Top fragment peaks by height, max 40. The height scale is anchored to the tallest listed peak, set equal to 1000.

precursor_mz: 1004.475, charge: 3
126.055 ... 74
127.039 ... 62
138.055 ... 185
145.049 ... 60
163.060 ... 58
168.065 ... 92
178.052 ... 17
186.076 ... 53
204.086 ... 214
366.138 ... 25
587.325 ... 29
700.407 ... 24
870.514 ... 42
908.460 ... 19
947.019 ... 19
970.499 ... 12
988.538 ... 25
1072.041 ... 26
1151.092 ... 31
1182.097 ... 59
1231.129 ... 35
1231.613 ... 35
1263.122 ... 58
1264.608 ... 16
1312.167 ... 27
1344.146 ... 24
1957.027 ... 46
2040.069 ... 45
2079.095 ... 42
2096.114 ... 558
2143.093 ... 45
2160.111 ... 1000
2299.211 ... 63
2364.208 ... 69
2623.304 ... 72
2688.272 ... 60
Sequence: no confident match
Neutral mass: 3010.403 Da

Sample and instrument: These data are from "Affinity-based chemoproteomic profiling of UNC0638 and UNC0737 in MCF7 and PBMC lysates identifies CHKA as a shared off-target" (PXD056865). Organism of origin: Homo sapiens. For digestion, trypsin was used. The peptides were measured on Q Exactive. Multiply charged fragments may be listed at their singly charged m/z, since the data were charge-deconvoluted.